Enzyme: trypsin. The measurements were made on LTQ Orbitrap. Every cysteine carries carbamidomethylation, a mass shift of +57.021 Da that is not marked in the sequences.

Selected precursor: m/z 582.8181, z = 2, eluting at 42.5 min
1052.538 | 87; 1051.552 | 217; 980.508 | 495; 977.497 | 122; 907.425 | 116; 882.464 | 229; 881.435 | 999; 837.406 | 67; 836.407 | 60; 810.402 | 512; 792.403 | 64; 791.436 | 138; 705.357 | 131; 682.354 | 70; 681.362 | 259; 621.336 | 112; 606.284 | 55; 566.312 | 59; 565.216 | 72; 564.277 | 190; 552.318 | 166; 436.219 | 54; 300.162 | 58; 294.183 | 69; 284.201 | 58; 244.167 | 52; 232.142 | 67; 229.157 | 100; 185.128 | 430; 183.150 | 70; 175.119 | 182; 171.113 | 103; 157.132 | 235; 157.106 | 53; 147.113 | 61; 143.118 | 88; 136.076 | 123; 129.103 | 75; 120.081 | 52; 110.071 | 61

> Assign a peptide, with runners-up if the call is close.
  LAVAEETLYR - 99%

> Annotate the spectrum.
175.12: y1, 552.32: y4, 681.36: y5, 810.40: y6, 881.44: y7, 980.51: y8, 1051.55: y9, 185.13: b2, 284.20: b3, 792.40: y6-H2O, 157.13: a2, 143.12: AV-CO internal, 171.11: AV internal, 136.08: imm(Y)